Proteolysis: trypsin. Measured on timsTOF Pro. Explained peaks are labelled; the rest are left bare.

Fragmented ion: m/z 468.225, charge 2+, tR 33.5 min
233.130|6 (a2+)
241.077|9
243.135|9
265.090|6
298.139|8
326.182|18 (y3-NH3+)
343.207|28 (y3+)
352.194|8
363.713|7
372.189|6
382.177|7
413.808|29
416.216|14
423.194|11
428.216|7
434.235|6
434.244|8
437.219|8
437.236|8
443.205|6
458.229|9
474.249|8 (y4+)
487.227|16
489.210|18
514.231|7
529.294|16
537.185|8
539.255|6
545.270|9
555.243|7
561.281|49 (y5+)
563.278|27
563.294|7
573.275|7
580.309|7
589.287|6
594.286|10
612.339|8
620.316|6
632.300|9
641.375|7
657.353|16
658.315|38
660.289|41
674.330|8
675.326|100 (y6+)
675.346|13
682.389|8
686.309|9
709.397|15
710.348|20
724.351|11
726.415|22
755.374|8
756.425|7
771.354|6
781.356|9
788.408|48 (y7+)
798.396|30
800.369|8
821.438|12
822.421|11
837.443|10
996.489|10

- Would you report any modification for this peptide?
  Yes. On the peptide: oxidation on M1.

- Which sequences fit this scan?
  * M[Oxidation]LNSMPAR: very high, 99%

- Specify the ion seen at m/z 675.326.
  The ion at m/z 675.326 is y6+, corresponding to the last 6 residues (NSMPAR), charge 1+.

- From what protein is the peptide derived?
  Peroxisomal biogenesis factor 11 (pex11, Q10333), residues 16 to 23.

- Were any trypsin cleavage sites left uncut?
  Count: 0.